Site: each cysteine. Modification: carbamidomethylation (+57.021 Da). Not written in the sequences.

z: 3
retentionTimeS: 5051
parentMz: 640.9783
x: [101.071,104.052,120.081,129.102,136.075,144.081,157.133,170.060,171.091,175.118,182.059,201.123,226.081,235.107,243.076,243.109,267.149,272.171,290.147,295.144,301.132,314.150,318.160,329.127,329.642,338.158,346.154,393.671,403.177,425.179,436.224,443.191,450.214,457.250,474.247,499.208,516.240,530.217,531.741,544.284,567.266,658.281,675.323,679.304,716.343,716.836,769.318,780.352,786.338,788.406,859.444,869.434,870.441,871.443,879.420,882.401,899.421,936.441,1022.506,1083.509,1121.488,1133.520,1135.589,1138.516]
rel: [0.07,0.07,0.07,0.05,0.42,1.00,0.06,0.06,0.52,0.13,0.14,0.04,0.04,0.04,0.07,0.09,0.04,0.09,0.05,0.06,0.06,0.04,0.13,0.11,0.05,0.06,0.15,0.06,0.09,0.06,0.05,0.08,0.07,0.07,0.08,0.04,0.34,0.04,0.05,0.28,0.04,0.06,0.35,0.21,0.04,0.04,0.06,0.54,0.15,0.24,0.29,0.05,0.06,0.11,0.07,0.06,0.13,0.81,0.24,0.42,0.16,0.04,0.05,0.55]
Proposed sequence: NQTADQQLYALMSNAPR
Estimated probability: 99%
Mods: none
Elemental formula: C80H129N25O28S
Calculated monoisotopic mass: 1919.9160 Da
Intensity explained: 30%
Observed mass: 1919.913 Da
Identified fragments: 101.071 imm Q | 104.052 imm M | 136.075 imm Y | 175.118 y1 | 226.081 b2-NH3 | 243.109 b2 | 272.171 y2 | 457.250 y4 | 530.217 b5 | 544.284 y5 | 658.281 b6 | 675.323 y6 | 786.338 b7 | 788.406 y7 | 859.444 y8 | 882.401 b8-NH3 | 899.421 b8 | 1022.506 y9 | 1133.520 b10 | 1135.589 y10

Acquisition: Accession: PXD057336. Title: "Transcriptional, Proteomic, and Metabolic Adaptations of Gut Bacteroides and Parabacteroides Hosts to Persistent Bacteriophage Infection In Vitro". Cleaved with trypsin. Instrument: Orbitrap Exploris 480; fragmentation: HCD.